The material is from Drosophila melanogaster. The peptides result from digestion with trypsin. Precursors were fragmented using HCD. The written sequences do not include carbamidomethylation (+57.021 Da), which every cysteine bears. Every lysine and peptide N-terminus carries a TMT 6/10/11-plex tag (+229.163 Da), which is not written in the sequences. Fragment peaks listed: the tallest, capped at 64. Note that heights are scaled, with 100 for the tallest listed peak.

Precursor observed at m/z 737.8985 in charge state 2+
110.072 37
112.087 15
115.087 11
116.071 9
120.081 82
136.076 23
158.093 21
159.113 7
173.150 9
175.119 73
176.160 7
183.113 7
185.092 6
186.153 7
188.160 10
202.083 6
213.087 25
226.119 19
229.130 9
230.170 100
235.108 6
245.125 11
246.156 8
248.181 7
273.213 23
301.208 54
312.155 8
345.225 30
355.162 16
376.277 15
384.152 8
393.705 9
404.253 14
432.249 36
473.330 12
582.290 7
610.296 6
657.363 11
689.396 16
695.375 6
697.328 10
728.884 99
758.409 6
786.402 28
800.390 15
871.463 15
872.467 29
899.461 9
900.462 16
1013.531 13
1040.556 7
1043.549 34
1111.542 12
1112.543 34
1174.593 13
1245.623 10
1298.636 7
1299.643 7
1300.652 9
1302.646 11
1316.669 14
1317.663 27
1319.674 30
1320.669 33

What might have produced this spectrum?
AMPQELNISSR
Probability correct: 99%

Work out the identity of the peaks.
mz,ion
230.170,whole tag
175.119,y1
301.208,b1
432.249,b2
1043.549,y9
786.402,b5
273.213,a1
158.093,y1-NH3
689.396,y6
355.162,int. PQE
112.087,Imm-R-NH3
404.253,a2
1174.593,y10
1013.531,b7
657.363,b4
245.125,y2-NH3
582.290,int. PQELN
695.375,int. PQELNI
758.409,a5